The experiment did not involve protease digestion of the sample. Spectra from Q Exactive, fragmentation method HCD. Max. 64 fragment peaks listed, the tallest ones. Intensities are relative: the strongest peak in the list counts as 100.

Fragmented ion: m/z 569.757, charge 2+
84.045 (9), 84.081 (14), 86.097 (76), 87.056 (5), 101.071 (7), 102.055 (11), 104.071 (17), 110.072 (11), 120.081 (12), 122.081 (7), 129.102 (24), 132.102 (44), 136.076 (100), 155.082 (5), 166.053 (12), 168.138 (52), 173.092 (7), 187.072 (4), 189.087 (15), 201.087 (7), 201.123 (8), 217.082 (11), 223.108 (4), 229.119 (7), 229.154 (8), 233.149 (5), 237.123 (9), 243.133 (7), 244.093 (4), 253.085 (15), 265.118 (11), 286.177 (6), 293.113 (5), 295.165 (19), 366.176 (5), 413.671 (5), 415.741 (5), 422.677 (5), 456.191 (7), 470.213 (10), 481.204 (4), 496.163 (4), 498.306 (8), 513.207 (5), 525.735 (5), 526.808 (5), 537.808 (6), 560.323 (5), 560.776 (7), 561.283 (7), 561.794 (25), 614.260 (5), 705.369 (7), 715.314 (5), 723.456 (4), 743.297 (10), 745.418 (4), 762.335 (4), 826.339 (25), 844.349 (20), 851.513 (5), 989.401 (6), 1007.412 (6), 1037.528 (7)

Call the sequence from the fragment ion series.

Neutral mass 1137.499 Da (precursor m/z 569.757, 2+).

b ladder from the N-terminus, baseline proton = 1.007:
b2 229.119: +228.112 = maybe D + L/I, or E + V, or M + P; order not shown
b3 366.176: +137.057 = H
b4 513.207: +147.031 = M(+15.99)
b5 614.260: +101.053 = T
b6 743.297: +129.037 = E
b7 844.349: +101.052 = T
b8 1007.412: +163.063 = Y
Taking water and the last b ion from MH+ leaves 113.08 = L/I

What the steps support is [228.112]HM[Oxidation]TETYL; they leave the rest open. Leu and Ile weigh the same, so both are written L.

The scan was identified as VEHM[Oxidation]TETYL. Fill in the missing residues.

The gap of 228.112 is VE, calculated 228.111.
Total: 1137.501 Da calculated, 1137.499 Da from the precursor.

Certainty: 99%
Marked peaks: [(84.045, "immonium E-H2O"), (86.097, "immonium L/I"), (102.055, "immonium E"), (110.072, "immonium H"), (132.102, "y1"), (136.076, "immonium Y"), (201.123, "a2"), (229.119, "b2"), (237.123, "internal TY-CO"), (265.118, "internal TY"), (295.165, "y2"), (366.176, "b3"), (413.671, "b7-H2O++"), (422.677, "b7++"), (513.207, "b4"), (614.260, "b5"), (743.297, "b6"), (826.339, "b7-H2O"), (844.349, "b7"), (989.401, "b8-H2O"), (1007.412, "b8")]